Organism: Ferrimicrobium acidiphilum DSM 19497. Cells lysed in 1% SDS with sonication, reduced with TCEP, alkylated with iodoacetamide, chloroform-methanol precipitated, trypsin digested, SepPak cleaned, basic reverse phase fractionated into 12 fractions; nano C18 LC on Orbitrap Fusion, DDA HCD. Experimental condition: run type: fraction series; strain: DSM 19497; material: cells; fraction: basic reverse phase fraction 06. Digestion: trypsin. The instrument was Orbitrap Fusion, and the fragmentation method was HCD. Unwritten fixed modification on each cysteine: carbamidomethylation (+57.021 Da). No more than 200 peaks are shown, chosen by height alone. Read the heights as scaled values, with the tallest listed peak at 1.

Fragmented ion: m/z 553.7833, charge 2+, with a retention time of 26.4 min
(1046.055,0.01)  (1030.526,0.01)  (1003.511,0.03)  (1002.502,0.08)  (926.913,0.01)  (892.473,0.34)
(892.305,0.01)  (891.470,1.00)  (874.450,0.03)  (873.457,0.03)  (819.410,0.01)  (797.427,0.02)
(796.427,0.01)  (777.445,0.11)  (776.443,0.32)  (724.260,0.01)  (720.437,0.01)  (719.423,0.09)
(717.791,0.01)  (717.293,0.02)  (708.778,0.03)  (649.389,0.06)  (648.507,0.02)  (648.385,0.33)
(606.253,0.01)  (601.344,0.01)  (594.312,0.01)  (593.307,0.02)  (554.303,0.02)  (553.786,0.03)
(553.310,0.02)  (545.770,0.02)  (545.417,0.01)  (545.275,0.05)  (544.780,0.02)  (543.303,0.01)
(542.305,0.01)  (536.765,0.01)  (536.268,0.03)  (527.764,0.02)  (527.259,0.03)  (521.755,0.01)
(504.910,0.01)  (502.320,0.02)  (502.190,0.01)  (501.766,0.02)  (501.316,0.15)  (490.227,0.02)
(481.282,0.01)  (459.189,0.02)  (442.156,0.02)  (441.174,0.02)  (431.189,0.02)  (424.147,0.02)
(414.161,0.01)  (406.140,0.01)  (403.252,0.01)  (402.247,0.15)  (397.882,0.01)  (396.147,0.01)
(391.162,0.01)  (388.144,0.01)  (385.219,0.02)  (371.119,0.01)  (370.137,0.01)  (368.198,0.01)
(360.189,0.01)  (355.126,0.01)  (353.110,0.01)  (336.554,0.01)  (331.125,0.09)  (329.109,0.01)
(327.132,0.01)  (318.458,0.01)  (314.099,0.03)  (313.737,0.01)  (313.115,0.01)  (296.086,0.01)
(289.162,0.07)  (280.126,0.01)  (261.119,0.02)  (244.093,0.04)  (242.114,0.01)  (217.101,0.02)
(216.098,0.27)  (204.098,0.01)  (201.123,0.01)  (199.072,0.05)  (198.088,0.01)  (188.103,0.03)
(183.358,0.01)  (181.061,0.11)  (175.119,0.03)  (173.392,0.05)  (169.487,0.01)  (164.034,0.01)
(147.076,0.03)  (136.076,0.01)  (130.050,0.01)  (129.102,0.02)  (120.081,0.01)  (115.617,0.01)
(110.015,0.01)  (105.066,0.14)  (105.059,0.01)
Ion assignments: 175.119 y1 | 289.162 y2 | 402.247 y3 | 501.316 y4 | 648.385 y5 | 719.423 y6 | 776.443 y7 | 891.470 y8 | 216.098 b2 | 331.125 b3 | 388.144 b4 | 459.189 b5 | 606.253 b6 | 385.219 y3-NH3 | 873.457 y8-H2O | 874.450 y8-NH3 | 1002.502 y9-NH3 | 198.088 b2-H2O | 199.072 b2-NH3 | 313.115 b3-H2O | 314.099 b3-NH3 | 370.137 b4-H2O | 371.119 b4-NH3 | 441.174 b5-H2O | 442.156 b5-NH3 | 188.103 a2 | 431.189 a5 | 544.780 precursor-H2O²⁺ | 545.275 precursor-NH3²⁺ | 553.786 precursor²⁺ | 244.093 internal-QD | 391.162 internal-DGAF | 120.081 F immonium | 217.101 b2 M+1 | 403.252 y3 M+1 | 502.320 y4 M+1 | 649.389 y5 M+1 | 777.445 y7 M+1 | 892.473 y8 M+1 | 1003.511 y9-NH3 M+1
Top hit: SQDGAFVLNR (99%)
PTMs: none | Chemical formula: C47H75N15O16 | Theoretical neutral mass: 1105.5516 Da | Precursor error: +0.4 ppm | Matched intensity: 77% | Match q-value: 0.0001 | Protein: Aminopeptidase (pepN, A0A0D8FXE1) | Location: 743-752 | Observed mass: 1105.552 Da | Order not shown by the fragments: S1-Q2